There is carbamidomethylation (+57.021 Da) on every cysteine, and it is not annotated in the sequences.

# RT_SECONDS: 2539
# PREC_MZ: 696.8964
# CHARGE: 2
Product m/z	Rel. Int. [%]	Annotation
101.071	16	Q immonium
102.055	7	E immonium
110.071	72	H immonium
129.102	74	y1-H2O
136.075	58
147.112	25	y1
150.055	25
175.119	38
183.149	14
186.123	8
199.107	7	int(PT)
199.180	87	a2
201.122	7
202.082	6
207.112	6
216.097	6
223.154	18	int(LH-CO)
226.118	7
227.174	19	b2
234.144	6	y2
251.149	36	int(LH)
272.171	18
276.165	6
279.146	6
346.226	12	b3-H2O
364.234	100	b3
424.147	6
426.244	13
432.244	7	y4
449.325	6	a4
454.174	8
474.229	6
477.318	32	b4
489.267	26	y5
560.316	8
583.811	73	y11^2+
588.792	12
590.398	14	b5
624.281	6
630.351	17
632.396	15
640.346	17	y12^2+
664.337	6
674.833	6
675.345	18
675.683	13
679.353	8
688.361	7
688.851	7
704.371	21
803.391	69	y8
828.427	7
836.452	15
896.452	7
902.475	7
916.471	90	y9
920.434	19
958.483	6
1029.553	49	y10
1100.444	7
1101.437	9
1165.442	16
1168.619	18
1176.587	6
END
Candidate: ILHLLGQEGPTSK (confidence 0.99)
Modified residues: none; Molecular formula: C62H105N17O19; Theoretical neutral mass: 1391.7773 Da; Mass error: +0.7 ppm; Bonds covered: 9 of 12; Protein match: Coatomer subunit gamma (A0A7M7PXV6); Organism: Nasonia vitripennis

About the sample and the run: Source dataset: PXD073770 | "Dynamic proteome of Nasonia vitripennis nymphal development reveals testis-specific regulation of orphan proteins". Biological source: Nasonia vitripennis. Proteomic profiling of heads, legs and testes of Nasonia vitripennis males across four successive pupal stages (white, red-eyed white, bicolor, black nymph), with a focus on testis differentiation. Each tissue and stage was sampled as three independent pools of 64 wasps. Digested with trypsin. Analysis was carried out on Q Exactive HF.